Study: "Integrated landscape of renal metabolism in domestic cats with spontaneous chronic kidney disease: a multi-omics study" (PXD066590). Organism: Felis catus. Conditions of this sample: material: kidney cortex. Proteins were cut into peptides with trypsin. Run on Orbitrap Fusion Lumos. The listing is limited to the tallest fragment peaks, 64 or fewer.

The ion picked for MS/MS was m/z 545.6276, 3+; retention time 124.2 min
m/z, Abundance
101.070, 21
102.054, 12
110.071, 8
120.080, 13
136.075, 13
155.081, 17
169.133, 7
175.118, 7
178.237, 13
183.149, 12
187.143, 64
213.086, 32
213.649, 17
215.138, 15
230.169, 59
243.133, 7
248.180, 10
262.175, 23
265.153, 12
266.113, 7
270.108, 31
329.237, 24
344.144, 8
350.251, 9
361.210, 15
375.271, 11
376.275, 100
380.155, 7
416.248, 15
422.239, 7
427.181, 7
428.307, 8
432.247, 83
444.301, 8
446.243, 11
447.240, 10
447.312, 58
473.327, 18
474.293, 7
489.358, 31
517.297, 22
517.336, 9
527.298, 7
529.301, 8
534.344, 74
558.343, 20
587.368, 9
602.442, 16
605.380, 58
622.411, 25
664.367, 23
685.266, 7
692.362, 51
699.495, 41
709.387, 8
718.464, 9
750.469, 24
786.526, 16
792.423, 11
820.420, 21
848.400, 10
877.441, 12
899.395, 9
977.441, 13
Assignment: TIDDLEETLASAK(+229.16)
Confidence: firm
Mods: a TMT 6/10/11-plex tag on K13; Elemental formula: C67[13C]4H120N15[15N]O27; Theoretical neutral mass: 1633.8613 Da; Error: -0.2 ppm; Cleavages seen: 6 of 12; Taxon: Felis catus; Observed mass: 1633.861 Da; Stretches of unproven order: T1-I2, D3-T8
Peak annotations:
y1	376.275
y2	447.312
y3	534.344
y4	605.380
y5	718.464
b2	215.138
y4-H2O	587.368
b4-H2O	427.181
b8-H2O	899.395
a2	187.143
int. IDD	344.144
imm E	102.054
whole tag	230.169